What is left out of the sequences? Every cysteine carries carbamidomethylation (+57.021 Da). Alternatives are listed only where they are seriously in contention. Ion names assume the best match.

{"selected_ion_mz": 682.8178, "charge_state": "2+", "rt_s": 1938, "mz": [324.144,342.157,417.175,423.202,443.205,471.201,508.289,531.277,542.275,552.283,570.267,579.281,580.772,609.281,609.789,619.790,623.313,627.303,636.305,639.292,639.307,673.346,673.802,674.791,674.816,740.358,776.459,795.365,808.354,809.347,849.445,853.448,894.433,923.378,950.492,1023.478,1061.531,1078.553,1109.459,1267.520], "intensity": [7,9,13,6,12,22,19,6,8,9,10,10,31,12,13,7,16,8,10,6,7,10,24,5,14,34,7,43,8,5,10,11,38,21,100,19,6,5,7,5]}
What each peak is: 508.289 -> y4, 623.313 -> y5, 795.365 -> y7, 894.433 -> y8, 1023.478 -> y9, 580.772 -> y10²⁺, 609.281 -> y11²⁺, 342.157 -> b3, 471.201 -> b4, 570.267 -> b5, 324.144 -> b3-H2O, 443.205 -> a4, 542.275 -> a5, 423.202 -> internal GHEV, 609.789 -> y11²⁺ isotope
Match: FGHEVGDN[Deamidated]GYLR
Reliability: confident, 99%
Mods: deamidation on N8; Formula: C60H85N17O20; Monoisotopic mass: 1363.6157 Da; Precursor error: +3.9 ppm; Explained intensity: 43%; Neutral mass: 1363.621 Da

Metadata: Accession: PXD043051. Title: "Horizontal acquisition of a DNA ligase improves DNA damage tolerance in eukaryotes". Species of origin: Adineta vaga. Sample conditions: material: whole animal soluble protein extract. Cleaved with trypsin. The experiment used timsTOF Pro as its mass spectrometer.